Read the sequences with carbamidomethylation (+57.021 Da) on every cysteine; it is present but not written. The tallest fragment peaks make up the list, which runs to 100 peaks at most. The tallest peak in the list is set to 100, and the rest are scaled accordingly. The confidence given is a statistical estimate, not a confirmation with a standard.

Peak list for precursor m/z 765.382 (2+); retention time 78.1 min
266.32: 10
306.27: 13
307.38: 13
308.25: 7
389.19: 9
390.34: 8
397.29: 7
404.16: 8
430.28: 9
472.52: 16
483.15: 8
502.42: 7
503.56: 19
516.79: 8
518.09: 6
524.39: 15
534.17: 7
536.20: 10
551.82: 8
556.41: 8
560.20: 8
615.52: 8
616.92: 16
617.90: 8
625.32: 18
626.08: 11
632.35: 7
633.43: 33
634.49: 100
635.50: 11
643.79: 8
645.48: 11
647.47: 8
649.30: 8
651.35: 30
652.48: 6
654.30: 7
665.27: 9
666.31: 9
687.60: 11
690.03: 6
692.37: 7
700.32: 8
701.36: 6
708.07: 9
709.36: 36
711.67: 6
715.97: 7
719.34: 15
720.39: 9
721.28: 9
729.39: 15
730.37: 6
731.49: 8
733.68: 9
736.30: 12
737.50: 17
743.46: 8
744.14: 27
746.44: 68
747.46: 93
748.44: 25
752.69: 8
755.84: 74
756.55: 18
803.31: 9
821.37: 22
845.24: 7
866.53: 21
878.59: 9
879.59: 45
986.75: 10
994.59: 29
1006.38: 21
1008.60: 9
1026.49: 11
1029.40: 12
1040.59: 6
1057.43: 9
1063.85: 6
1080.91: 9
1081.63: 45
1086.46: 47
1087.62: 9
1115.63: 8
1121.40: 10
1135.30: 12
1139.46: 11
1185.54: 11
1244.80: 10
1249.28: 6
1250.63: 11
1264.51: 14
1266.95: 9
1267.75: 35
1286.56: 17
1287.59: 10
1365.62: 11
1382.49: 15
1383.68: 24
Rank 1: VYWSDIGGQEELK[+6.0201] (prob. 0.99)
Backbone bonds with an ion: 9 of 12
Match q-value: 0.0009
From protein: ATPase family gene 2 protein (AFG2, P32794)
Residues: 513-525
Measured neutral mass: 1528.749 Da
Order not fixed by the main ion series: I6-G7, L12-K13
Marked peaks:
m/z 634.49: y11 2+
m/z 746.44: b6-H2O
m/z 879.59: y8
m/z 1081.63: y10
m/z 709.36: y6
m/z 1267.75: y11
m/z 633.43: b5-H2O
m/z 651.35: b5
m/z 994.59: y9
m/z 821.37: b7
m/z 1006.38: b9
m/z 756.55: p-H2O 2+
m/z 524.39: y4
m/z 1264.51: b11
m/z 1250.63: y11-NH3
m/z 266.32: y2
m/z 536.20: b4
m/z 878.59: b8
m/z 692.37: y6-NH3
m/z 715.97: y12 2+

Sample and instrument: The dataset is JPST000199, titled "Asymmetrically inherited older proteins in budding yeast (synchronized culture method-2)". Sample organism: Saccharomyces cerevisiae. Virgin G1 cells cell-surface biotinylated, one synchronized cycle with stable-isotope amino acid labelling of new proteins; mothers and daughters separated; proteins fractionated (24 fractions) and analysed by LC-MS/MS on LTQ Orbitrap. enzyme=trypsin. Data were collected on LTQ Orbitrap. MS2 resolution: low (0.5 m/z tolerance).